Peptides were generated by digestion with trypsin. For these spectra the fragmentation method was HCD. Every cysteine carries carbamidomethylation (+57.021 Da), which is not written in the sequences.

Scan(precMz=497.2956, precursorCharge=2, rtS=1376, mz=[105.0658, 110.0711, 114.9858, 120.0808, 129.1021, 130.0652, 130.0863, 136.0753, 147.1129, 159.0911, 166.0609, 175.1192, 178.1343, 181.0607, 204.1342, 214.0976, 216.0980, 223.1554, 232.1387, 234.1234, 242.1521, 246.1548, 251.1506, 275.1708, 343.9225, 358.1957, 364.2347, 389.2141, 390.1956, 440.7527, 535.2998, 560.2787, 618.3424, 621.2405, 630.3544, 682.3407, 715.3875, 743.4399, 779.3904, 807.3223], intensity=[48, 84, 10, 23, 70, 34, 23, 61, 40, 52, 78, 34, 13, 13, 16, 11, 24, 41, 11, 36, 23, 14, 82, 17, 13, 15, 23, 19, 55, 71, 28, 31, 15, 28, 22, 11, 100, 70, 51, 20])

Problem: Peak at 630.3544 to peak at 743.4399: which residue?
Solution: The gap comes to 113.0855. The residue that fits is leucine or isoleucine (L/I), residue mass 113.0841.

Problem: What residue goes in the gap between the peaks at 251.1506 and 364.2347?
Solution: The peaks are 113.0841 apart, matching leucine or isoleucine (L/I) with residue mass 113.0841.

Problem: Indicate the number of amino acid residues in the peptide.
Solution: 9 amino acid residues.

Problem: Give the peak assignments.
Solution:
- y1, 147.11
- y2, 204.13
- y3, 275.17
- y4, 389.21
- y6, 630.35
- y7, 743.44
- y8++, 440.75
- b2, 251.15
- b3, 364.23
- y1-H2O, 129.10
- y1-NH3, 130.09
- a2, 223.16
- imm H, 110.07

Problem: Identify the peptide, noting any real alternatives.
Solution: IHLQINAGK
Posterior probability: 99%
Competing matches: none

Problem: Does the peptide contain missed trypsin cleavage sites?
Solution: None present.

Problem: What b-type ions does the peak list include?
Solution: b2 and b3.

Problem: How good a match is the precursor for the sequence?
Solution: Compared with the calculated m/z (497.2956), the error amounts to -0.1 ppm.